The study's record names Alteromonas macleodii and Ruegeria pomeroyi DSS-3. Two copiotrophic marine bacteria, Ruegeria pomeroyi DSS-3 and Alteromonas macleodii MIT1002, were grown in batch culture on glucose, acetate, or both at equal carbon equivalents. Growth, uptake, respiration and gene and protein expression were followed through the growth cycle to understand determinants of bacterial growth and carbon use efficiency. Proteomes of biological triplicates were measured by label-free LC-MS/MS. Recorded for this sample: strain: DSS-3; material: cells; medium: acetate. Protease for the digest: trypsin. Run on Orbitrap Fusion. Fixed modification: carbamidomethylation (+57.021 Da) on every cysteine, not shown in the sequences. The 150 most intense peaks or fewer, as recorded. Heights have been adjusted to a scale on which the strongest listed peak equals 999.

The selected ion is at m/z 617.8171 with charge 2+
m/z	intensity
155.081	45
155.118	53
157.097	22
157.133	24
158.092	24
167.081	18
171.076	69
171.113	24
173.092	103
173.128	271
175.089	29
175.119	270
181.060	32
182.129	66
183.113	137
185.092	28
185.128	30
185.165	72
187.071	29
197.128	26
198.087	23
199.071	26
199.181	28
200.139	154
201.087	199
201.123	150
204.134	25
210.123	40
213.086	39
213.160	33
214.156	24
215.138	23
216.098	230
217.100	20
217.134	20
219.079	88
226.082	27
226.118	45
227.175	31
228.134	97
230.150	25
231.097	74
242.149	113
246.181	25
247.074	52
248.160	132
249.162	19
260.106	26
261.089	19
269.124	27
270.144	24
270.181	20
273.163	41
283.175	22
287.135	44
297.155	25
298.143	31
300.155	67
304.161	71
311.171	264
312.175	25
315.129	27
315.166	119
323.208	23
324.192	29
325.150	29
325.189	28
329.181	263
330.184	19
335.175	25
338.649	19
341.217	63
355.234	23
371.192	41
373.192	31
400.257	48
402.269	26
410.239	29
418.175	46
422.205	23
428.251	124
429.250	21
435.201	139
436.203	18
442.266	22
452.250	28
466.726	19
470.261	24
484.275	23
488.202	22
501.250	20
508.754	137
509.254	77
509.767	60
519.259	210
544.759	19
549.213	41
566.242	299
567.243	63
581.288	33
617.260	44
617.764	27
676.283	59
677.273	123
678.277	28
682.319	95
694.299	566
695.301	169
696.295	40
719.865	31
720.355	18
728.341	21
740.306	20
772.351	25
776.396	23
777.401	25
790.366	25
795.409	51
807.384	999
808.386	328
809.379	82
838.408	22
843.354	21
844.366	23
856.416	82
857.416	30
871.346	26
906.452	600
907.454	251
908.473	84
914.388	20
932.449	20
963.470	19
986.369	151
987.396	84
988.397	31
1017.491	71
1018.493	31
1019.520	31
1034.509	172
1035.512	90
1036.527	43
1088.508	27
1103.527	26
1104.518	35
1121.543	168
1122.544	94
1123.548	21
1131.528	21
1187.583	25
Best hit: LSQVIQMMER (99%)
Calculated monoisotopic mass: 1233.6210 Da
Intensity explained: 66%
From protein: Transcriptional regulator, AraC family (SPO1941, Q5LS29)
Location: 219-228
Precursor neutral mass: 1233.620 Da
Ion assignments:
y1: 175.119
y2: 304.161
y3: 435.201
y4: 566.242
y5: 694.299
y6: 807.384
y7: 906.452
y8: 1034.509
y9: 1121.543
b2: 201.123
b3: 329.181
b4: 428.251
y1-NH3: 158.092
y2-NH3: 287.135
y3-NH3: 418.175
y4-NH3: 549.213
y5-H2O: 676.283
y5-NH3: 677.273
y5-H2O^2: 338.649
y8-NH3: 1017.491
y8-H2O^2: 508.754
y9-H2O: 1103.527
y9-NH3: 1104.518
b2-H2O: 183.113
b3-H2O: 311.171
b4-H2O: 410.239
a2: 173.128
a4: 400.257
VI-CO internal: 185.165
SQ-H2O internal: 198.087
QV-CO internal: 200.139
VI internal: 213.160
IQ-CO internal: 214.156
SQ internal: 216.098
QV internal: 228.134
IQ internal: 242.149
QM internal: 260.106
ME internal: 261.089
SQV-H2O internal: 297.155
SQV internal: 315.166
QVI internal: 341.217
IQM internal: 373.192
SQ internal M+1: 217.100
b3-H2O M+1: 312.175
b3 M+1: 330.184
y3 M+1: 436.203
y8-H2O^2 M+1: 509.254
y4 M+1: 567.243
y5-NH3 M+1: 678.277
y5 M+1: 695.301
y6 M+1: 808.386
y7 M+1: 907.454
y8-NH3 M+1: 1018.493
y8 M+1: 1035.512
y9 M+1: 1122.544
y9 M+2: 1123.548